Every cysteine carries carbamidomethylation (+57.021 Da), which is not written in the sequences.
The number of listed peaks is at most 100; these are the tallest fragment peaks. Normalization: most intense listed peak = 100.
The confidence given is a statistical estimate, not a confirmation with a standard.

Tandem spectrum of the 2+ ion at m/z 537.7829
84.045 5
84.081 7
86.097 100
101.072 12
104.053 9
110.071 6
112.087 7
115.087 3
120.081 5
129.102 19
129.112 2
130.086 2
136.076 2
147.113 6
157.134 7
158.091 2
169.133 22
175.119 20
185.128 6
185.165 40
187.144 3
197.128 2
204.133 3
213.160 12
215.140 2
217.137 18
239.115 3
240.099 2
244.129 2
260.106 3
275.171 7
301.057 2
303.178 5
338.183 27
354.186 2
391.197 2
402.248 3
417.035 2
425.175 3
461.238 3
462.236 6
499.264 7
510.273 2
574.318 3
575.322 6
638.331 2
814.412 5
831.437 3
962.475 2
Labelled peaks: 147.113 (y1 +K) | 204.133 (y2 +G) | 275.171 (y3 +A) | 461.238 (y5 +AD) | 574.318 (y6 +L) | 129.102 (y1-H2O) | 130.086 (y1-NH3) | 217.137 (a2) | 84.045 (immonium Q-NH3) | 84.081 (immonium K-NH3) | 86.097 (immonium L/I) | 101.072 (immonium Q) | 104.053 (immonium M)
Top candidate: LMQQLADAGK [0.98]
Molecular formula: C45H79N13O15S | Calculated mass: 1073.5539 Da | Precursor error: -2.5 ppm | Matched intensity: 46% | Bonds covered: 5 of 9 | Precursor neutral mass: 1073.551 Da | Stretches of unproven order: L1-Q4, A6-D7

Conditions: Species of origin: Microbacterium sp. Sample details: strain: HG3. Proteolysis was carried out with trypsin. The instrument was Q Exactive HF.